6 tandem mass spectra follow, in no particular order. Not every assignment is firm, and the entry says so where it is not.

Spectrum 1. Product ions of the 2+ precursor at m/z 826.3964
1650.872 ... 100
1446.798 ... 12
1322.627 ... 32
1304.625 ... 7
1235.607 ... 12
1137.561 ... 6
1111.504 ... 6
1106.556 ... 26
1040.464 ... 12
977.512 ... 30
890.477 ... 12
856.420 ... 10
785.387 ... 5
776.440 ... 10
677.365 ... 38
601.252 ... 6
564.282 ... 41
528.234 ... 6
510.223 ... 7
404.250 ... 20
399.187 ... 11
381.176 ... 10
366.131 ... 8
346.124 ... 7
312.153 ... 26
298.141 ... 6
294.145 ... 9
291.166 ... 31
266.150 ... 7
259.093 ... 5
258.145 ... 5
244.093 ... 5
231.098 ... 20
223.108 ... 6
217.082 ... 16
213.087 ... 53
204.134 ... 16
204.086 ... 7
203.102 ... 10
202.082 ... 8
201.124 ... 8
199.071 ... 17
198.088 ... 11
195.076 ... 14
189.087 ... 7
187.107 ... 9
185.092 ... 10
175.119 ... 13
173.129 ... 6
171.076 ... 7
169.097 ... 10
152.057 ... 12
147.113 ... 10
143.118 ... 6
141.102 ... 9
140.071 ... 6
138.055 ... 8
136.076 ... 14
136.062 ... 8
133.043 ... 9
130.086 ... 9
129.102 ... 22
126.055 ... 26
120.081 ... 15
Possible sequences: unassigned
Observed mass: 1650.778 Da

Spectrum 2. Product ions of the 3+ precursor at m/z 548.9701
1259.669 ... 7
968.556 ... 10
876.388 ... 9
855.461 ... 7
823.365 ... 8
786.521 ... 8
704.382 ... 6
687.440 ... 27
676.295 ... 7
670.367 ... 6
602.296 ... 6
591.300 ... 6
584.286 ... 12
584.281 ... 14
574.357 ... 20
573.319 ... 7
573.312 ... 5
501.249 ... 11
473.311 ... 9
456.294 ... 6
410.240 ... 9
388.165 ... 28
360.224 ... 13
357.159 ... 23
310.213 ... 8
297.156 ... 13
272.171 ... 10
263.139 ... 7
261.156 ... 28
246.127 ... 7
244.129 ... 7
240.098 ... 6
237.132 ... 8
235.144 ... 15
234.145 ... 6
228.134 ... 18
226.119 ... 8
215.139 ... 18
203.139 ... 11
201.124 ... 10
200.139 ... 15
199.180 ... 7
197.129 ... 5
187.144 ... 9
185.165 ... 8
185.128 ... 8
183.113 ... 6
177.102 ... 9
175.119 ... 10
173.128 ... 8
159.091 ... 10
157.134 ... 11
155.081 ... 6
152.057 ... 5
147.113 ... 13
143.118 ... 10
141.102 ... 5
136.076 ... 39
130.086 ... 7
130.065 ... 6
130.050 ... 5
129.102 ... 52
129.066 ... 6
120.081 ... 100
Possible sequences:
  (cam)-VAC(cam)ITEQVLTLVNK (70%)
  something unlisted (30%)
Observed mass: 1643.888 Da
Peak labels:
1259.669 ... 7 none
968.556 ... 10 none
876.388 ... 9 none
855.461 ... 7 none
823.365 ... 8 none
786.521 ... 8 none
704.382 ... 6 none
687.440 ... 27 y6
676.295 ... 7 none
670.367 ... 6 none
602.296 ... 6 b5
591.300 ... 6 none
584.286 ... 12 b5-18
584.281 ... 14 none
574.357 ... 20 y5
573.319 ... 7 none
573.312 ... 5 none
501.249 ... 11 b4
473.311 ... 9 y4
456.294 ... 6 none
410.240 ... 9 none
388.165 ... 28 b3
360.224 ... 13 y3
357.159 ... 23 none
310.213 ... 8 none
297.156 ... 13 none
272.171 ... 10 none
263.139 ... 7 none
261.156 ... 28 y2
246.127 ... 7 none
244.129 ... 7 y2-17
240.098 ... 6 none
237.132 ... 8 none
235.144 ... 15 none
234.145 ... 6 none
228.134 ... 18 b2
226.119 ... 8 none
215.139 ... 18 none
203.139 ... 11 none
201.124 ... 10 none
200.139 ... 15 a2
199.180 ... 7 none
197.129 ... 5 none
187.144 ... 9 none
185.165 ... 8 none
185.128 ... 8 none
183.113 ... 6 none
177.102 ... 9 none
175.119 ... 10 none
173.128 ... 8 none
159.091 ... 10 none
157.134 ... 11 none
155.081 ... 6 none
152.057 ... 5 none
147.113 ... 13 y1
143.118 ... 10 none
141.102 ... 5 none
136.076 ... 39 none
130.086 ... 7 y1-17
130.065 ... 6 none
130.050 ... 5 none
129.102 ... 52 a1
129.066 ... 6 none
120.081 ... 100 none

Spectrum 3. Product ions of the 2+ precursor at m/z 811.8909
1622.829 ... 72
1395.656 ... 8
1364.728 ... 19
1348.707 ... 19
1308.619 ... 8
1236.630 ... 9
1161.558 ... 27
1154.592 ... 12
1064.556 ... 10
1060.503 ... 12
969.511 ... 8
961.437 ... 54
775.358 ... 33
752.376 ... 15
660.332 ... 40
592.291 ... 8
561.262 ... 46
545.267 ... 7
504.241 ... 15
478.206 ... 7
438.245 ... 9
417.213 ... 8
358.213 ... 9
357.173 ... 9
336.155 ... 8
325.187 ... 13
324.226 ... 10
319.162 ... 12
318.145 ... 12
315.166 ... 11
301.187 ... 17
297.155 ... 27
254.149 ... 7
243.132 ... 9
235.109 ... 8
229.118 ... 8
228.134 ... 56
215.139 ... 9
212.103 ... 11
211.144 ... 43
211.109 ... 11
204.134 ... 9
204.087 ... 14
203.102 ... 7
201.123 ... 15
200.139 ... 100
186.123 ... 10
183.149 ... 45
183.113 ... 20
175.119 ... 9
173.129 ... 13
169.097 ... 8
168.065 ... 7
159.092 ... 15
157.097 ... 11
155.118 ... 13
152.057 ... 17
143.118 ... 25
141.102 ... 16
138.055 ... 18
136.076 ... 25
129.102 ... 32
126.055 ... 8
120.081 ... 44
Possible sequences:
  NISFTVWDVGGQDK(cam) (55%)
  NISFTVWDVGGQD(cam)K (20%)
  something unlisted (25%)
Observed mass: 1621.767 Da
Peak labels (top candidate):
1622.829 ... 72 none
1395.656 ... 8 y12
1364.728 ... 19 none
1348.707 ... 19 none
1308.619 ... 8 y11
1236.630 ... 9 none
1161.558 ... 27 y10
1154.592 ... 12 none
1064.556 ... 10 none
1060.503 ... 12 y9
969.511 ... 8 none
961.437 ... 54 y8
775.358 ... 33 y7
752.376 ... 15 none
660.332 ... 40 y6
592.291 ... 8 none
561.262 ... 46 y5
545.267 ... 7 b5-18
504.241 ... 15 y4
478.206 ... 7 none
438.245 ... 9 none
417.213 ... 8 none
358.213 ... 9 none
357.173 ... 9 none
336.155 ... 8 SFT internal
325.187 ... 13 none
324.226 ... 10 none
319.162 ... 12 y2
318.145 ... 12 SFT-18 internal
315.166 ... 11 b3
301.187 ... 17 none
297.155 ... 27 b3-18
254.149 ... 7 none
243.132 ... 9 none
235.109 ... 8 SF internal
229.118 ... 8 none
228.134 ... 56 b2
215.139 ... 9 none
212.103 ... 11 none
211.144 ... 43 none
211.109 ... 11 b2-17
204.134 ... 9 y1
204.087 ... 14 none
203.102 ... 7 none
201.123 ... 15 IS internal
200.139 ... 100 a2
186.123 ... 10 y1-18
183.149 ... 45 none
183.113 ... 20 IS-18 internal
175.119 ... 9 none
173.129 ... 13 IS-28 internal
169.097 ... 8 none
168.065 ... 7 none
159.092 ... 15 imm. W
157.097 ... 11 VG internal
155.118 ... 13 none
152.057 ... 17 none
143.118 ... 25 none
141.102 ... 16 none
138.055 ... 18 none
136.076 ... 25 none
129.102 ... 32 VG-28 internal
126.055 ... 8 none
120.081 ... 44 imm. F

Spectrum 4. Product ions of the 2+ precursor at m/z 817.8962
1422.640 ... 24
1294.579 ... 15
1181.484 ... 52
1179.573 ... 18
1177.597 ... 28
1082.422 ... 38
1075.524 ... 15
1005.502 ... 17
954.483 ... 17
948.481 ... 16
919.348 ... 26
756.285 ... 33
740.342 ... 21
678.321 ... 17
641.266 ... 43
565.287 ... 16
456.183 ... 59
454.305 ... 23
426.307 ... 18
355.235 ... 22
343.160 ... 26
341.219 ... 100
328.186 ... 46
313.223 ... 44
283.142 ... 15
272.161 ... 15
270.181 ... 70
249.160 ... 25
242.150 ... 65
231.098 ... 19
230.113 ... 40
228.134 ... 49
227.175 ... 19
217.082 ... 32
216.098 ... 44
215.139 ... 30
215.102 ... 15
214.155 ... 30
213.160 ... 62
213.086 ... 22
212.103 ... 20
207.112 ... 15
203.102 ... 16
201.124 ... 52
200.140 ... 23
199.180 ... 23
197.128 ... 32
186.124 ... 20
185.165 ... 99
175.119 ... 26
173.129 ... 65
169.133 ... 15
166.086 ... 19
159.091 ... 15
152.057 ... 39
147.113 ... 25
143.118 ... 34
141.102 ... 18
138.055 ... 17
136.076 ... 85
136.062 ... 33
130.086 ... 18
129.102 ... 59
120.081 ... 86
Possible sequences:
  LVGAIVYYDGQHNDA (99%)
Matched intensity: 42%; Observed mass: 1633.778 Da
Peak labels:
1422.640 ... 24 y13
1294.579 ... 15 y11
1181.484 ... 52 y10
1179.573 ... 18 none
1177.597 ... 28 none
1082.422 ... 38 y9
1075.524 ... 15 none
1005.502 ... 17 none
954.483 ... 17 none
948.481 ... 16 none
919.348 ... 26 y8
756.285 ... 33 y7
740.342 ... 21 none
678.321 ... 17 none
641.266 ... 43 y6
565.287 ... 16 none
456.183 ... 59 y4
454.305 ... 23 b5
426.307 ... 18 a5
355.235 ... 22 none
343.160 ... 26 none
341.219 ... 100 b4
328.186 ... 46 none
313.223 ... 44 a4
283.142 ... 15 none
272.161 ... 15 none
270.181 ... 70 b3
249.160 ... 25 none
242.150 ... 65 GAI internal
231.098 ... 19 none
230.113 ... 40 none
228.134 ... 49 VGA internal
227.175 ... 19 none
217.082 ... 32 none
216.098 ... 44 none
215.139 ... 30 none
215.102 ... 15 none
214.155 ... 30 none
213.160 ... 62 b2
213.086 ... 22 none
212.103 ... 20 none
207.112 ... 15 none
203.102 ... 16 none
201.124 ... 52 none
200.140 ... 23 none
199.180 ... 23 none
197.128 ... 32 none
186.124 ... 20 none
185.165 ... 99 a2
175.119 ... 26 none
173.129 ... 65 none
169.133 ... 15 none
166.086 ... 19 none
159.091 ... 15 none
152.057 ... 39 none
147.113 ... 25 none
143.118 ... 34 none
141.102 ... 18 none
138.055 ... 17 none
136.076 ... 85 imm. Y
136.062 ... 33 none
130.086 ... 18 none
129.102 ... 59 none
120.081 ... 86 none

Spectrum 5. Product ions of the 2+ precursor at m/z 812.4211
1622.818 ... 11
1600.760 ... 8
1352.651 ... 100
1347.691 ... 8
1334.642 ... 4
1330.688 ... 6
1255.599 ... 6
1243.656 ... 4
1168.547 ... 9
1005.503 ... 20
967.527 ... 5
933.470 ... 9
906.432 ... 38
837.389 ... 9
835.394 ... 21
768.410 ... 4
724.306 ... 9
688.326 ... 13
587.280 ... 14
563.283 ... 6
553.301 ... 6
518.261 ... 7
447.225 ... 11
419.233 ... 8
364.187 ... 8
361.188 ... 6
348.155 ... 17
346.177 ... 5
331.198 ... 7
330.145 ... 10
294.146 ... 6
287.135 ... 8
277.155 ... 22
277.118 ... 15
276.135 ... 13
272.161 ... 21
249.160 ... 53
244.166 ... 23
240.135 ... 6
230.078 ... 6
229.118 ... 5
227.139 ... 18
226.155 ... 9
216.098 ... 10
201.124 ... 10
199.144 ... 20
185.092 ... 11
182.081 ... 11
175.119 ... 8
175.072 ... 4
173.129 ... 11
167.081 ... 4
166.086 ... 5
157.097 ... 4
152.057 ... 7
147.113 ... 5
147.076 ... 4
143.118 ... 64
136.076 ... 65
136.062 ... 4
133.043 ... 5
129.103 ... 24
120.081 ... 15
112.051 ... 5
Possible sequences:
  YLSAQKPLLNDSQF (95%)
Matched intensity: 30%; Observed mass: 1622.828 Da
Peak labels:
1622.818 ... 11 none
1600.760 ... 8 none
1352.651 ... 100 none
1347.691 ... 8 y12
1334.642 ... 4 none
1330.688 ... 6 none
1255.599 ... 6 none
1243.656 ... 4 none
1168.547 ... 9 none
1005.503 ... 20 none
967.527 ... 5 none
933.470 ... 9 y8
906.432 ... 38 none
837.389 ... 9 none
835.394 ... 21 none
768.410 ... 4 none
724.306 ... 9 none
688.326 ... 13 none
587.280 ... 14 none
563.283 ... 6 b5
553.301 ... 6 PLLND internal
518.261 ... 7 none
447.225 ... 11 none
419.233 ... 8 none
364.187 ... 8 b3
361.188 ... 6 none
348.155 ... 17 none
346.177 ... 5 b3-18
331.198 ... 7 none
330.145 ... 10 none
294.146 ... 6 y2
287.135 ... 8 SAQ internal
277.155 ... 22 b2
277.118 ... 15 y2-17
276.135 ... 13 y2-18
272.161 ... 21 LSA internal
249.160 ... 53 a2
244.166 ... 23 none
240.135 ... 6 none
230.078 ... 6 none
229.118 ... 5 none
227.139 ... 18 none
226.155 ... 9 none
216.098 ... 10 none
201.124 ... 10 none
199.144 ... 20 none
185.092 ... 11 none
182.081 ... 11 none
175.119 ... 8 none
175.072 ... 4 none
173.129 ... 11 none
167.081 ... 4 none
166.086 ... 5 y1
157.097 ... 4 none
152.057 ... 7 none
147.113 ... 5 none
147.076 ... 4 none
143.118 ... 64 none
136.076 ... 65 imm. Y
136.062 ... 4 none
133.043 ... 5 none
129.103 ... 24 none
120.081 ... 15 imm. F
112.051 ... 5 none

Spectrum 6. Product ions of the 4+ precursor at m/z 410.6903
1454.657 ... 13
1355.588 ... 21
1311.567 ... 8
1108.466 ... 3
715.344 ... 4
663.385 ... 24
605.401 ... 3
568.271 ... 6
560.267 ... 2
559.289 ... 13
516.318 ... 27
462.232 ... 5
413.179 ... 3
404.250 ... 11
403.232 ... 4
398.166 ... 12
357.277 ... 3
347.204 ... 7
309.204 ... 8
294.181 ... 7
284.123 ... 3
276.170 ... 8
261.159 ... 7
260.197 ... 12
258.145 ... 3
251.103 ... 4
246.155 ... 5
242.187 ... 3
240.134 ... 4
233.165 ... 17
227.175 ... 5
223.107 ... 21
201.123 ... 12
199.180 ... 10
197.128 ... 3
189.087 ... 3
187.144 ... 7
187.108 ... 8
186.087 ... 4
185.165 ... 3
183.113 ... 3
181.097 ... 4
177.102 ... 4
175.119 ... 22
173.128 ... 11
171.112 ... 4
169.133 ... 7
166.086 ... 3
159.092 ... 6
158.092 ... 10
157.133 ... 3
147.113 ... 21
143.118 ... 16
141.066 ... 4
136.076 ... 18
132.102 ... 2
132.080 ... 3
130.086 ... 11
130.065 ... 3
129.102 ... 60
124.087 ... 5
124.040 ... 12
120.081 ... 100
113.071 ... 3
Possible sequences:
  NAVTQEFGPVPDTAR plus a calcium ion in place of two protons (+37.947 Da), site not determined (90%)
Observed mass: 1638.732 Da
Peak labels:
1454.657 ... 13 y13
1355.588 ... 21 y12
1311.567 ... 8 none
1108.466 ... 3 y10-18
715.344 ... 4 none
663.385 ... 24 none
605.401 ... 3 none
568.271 ... 6 none
560.267 ... 2 none
559.289 ... 13 y5
516.318 ... 27 none
462.232 ... 5 y4
413.179 ... 3 none
404.250 ... 11 none
403.232 ... 4 none
398.166 ... 12 none
357.277 ... 3 none
347.204 ... 7 y3
309.204 ... 8 none
294.181 ... 7 PVP internal
284.123 ... 3 none
276.170 ... 8 none
261.159 ... 7 none
260.197 ... 12 none
258.145 ... 3 none
251.103 ... 4 none
246.155 ... 5 y2
242.187 ... 3 none
240.134 ... 4 none
233.165 ... 17 none
227.175 ... 5 none
223.107 ... 21 y4-17^2
201.123 ... 12 none
199.180 ... 10 none
197.128 ... 3 none
189.087 ... 3 none
187.144 ... 7 none
187.108 ... 8 none
186.087 ... 4 b2
185.165 ... 3 none
183.113 ... 3 none
181.097 ... 4 none
177.102 ... 4 none
175.119 ... 22 y1
173.128 ... 11 none
171.112 ... 4 none
169.133 ... 7 none
166.086 ... 3 none
159.092 ... 6 none
158.092 ... 10 a2
157.133 ... 3 none
147.113 ... 21 none
143.118 ... 16 none
141.066 ... 4 none
136.076 ... 18 none
132.102 ... 2 none
132.080 ... 3 none
130.086 ... 11 none
130.065 ... 3 none
129.102 ... 60 none
124.087 ... 5 none
124.040 ... 12 none
120.081 ... 100 imm. F
113.071 ... 3 none

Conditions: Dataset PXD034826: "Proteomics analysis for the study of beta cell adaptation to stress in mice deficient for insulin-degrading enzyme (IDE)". Species sampled: Mus musculus. Enzymatic digestion was performed using trypsin. MS instrument: timsTOF. Peaks come from MaxQuant's processed lists, in which most multiply charged fragments are given as 1+.